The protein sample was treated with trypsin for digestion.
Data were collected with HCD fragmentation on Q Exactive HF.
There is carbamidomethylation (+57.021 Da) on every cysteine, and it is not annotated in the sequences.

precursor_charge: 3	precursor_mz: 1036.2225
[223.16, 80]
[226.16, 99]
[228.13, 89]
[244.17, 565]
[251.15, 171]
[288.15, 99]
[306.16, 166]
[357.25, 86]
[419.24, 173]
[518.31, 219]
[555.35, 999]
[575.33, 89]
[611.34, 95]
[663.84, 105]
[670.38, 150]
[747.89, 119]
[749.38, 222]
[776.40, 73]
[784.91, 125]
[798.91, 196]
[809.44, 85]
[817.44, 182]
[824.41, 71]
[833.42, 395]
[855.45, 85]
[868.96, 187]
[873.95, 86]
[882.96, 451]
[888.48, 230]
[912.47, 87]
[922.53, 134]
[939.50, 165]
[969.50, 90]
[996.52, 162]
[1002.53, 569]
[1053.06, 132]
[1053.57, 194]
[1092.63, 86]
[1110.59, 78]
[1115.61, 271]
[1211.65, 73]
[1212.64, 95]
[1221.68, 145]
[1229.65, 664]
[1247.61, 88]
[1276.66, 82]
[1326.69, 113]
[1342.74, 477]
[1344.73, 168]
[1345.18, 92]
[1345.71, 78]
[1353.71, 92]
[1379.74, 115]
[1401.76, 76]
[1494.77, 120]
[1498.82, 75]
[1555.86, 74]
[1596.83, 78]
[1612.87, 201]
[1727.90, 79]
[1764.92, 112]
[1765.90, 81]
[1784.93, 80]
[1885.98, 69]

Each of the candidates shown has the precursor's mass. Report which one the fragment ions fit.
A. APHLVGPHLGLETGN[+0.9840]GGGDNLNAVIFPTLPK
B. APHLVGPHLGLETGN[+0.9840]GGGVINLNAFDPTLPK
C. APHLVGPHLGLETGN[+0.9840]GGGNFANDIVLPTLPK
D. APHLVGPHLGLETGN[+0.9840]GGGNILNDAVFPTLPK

B fits best.

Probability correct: 99%
Fragment annotation: 223.16 -> internal HL-CO, 226.16 -> y2-H2O, 228.13 -> internal IN, 244.17 -> y2, 251.15 -> internal HL, 288.15 -> b3-H2O, 306.16 -> b3, 357.25 -> y3, 419.24 -> b4, 518.31 -> b5, 555.35 -> y5, 575.33 -> b6, 611.34 -> b12^2, 670.38 -> y6, 747.89 -> b15^2, 776.40 -> b16^2, 809.44 -> b8, 817.44 -> y7, 824.41 -> b18-H2O^2, 833.42 -> b18^2, 855.45 -> y17-H2O^2, 873.95 -> b19-H2O^2, 882.96 -> b19^2, 888.48 -> y8, 922.53 -> b9, 939.50 -> b20^2, 996.52 -> b21^2, 1002.53 -> y9, 1053.06 -> b22^2, 1053.57 -> b22^2+i, 1092.63 -> b11, 1115.61 -> y10, 1211.65 -> y11-H2O, 1212.64 -> y11-NH3, 1221.68 -> b12, 1229.65 -> y11, 1276.66 -> b26^2, 1342.74 -> y12, 1379.74 -> b14, 1494.77 -> b15, 1498.82 -> y14, 1555.86 -> y15, 1612.87 -> y16, 1727.90 -> y17, 1764.92 -> b19, 1784.93 -> y18, 1885.98 -> y19